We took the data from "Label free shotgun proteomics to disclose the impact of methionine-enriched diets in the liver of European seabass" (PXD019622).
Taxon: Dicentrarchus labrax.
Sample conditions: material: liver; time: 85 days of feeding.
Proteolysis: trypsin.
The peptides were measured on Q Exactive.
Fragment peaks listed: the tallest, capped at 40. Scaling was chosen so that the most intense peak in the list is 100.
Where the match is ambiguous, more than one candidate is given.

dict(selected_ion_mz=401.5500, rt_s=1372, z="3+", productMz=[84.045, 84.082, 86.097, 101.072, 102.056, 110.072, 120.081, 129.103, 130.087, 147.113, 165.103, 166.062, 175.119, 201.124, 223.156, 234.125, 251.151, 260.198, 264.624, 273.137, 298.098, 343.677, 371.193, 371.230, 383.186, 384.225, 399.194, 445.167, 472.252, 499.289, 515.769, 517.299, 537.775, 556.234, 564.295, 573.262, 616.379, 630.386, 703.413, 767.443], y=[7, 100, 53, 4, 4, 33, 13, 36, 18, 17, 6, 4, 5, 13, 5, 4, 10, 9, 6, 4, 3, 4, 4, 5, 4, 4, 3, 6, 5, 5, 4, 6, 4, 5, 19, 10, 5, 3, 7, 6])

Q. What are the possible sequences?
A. {"KFC[Carbamidomethyl]HIQELK": "99%"}

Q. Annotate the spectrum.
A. {"84.05": "imm E-H2O", "84.08": "imm K-NH3", "86.10": "imm L/I", "101.07": "imm Q", "102.06": "imm E", "110.07": "imm H", "120.08": "imm F", "129.10": "y1-H2O", "130.09": "y1-NH3", "147.11": "y1", "223.16": "int(HI-CO)", "251.15": "int(HI)", "260.20": "y2", "298.10": "int(C[Carbamidomethyl]H)", "343.68": "b5 2+", "371.19": "int(IQE)", "371.23": "y3-H2O", "384.23": "y6 2+", "399.19": "b6-NH3 2+", "445.17": "int(FC[Carbamidomethyl]H)", "499.29": "y4-H2O", "517.30": "y4", "537.78": "y8 2+", "556.23": "b4-NH3", "573.26": "b4", "630.39": "y5", "767.44": "y6"}

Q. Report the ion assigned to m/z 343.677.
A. mz=343.677; ion=b5 2+; description=the first 5 residues (KFCHI), charge 2+

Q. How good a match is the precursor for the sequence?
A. The m/z calculates to 401.5499, so the error is +0.3 ppm.

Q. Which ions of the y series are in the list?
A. y1, y2, y4, y5, y6 and y8.

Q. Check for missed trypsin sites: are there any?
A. Yes; the enzyme missed 1, after K1.